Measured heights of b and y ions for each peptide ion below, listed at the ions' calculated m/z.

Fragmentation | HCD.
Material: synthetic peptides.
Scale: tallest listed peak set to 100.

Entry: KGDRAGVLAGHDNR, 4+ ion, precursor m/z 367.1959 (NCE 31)
175.119	14	y1
264.648	21	b5++
271.128	73	y4++
289.162	100	y2
299.638	33	y5++
301.151	1	b3
335.157	30	y6++
342.693	7	b7++
389.211	8	y11+++
391.699	14	y7++
399.235	8	b8++
404.189	74	y3
427.553	5	y12+++
434.754	3	b9++
441.233	4	y8++
446.560	89	y13+++
463.264	3	b10++
469.744	2	y9++
505.262	2	y10++
528.289	20	b5
541.248	22	y4
598.269	54	y5
669.306	34	y6
684.379	4	b7
782.390	6	y7

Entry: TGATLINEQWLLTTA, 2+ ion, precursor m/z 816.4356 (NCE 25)
159.076	11	b2
191.103	100	y2
230.114	20	b3
292.150	57	y3
331.161	12	b4
405.234	19	y4
444.245	43	b5
518.318	9	y5
557.329	44	b6
800.415	12	b8
928.473	24	b9
1114.553	63	b10
1227.637	60	b11
1340.721	32	b12
1441.769	15	b13

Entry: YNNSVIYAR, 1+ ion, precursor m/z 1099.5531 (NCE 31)
175.119	100	y1
246.156	15	y2
278.114	28	b2
409.219	26	y3
479.188	40	b4
522.303	18	y4
578.257	36	b5
621.372	13	y5
691.341	24	b6

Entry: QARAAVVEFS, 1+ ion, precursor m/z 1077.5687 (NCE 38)
200.103	50	b2
253.118	21	y2
356.204	100	b3
427.241	21	b4
498.278	26	b5
597.347	29	b6
696.415	24	b7
825.458	87	b8
972.526	26	b9

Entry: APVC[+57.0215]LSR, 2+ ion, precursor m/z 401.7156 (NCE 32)
169.097	19	b2
175.119	7	y1
262.151	6	y2
268.166	2	b3
317.671	2	y5++
366.197	43	y6++
375.235	14	y3
535.266	100	y4
634.334	77	y5
731.387	16	y6

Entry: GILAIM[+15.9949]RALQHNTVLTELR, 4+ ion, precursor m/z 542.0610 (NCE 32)
171.113	33	b2
175.119	13	y1
284.197	14	b3
288.203	38	y2
355.234	2	b4
417.246	7	y3
512.289	5	b14+++
518.293	32	y4
541.801	37	y9++
566.642	1	y14+++
583.666	5	b16+++
604.337	21	y15+++
628.016	47	y16+++
631.377	51	y5
662.373	2	y11++
664.375	2	b18+++
665.710	100	y17+++
718.396	5	b13++
730.446	28	y6
824.472	3	b15++
831.493	32	y7
906.001	4	y15++
945.536	26	y8
1082.595	6	y9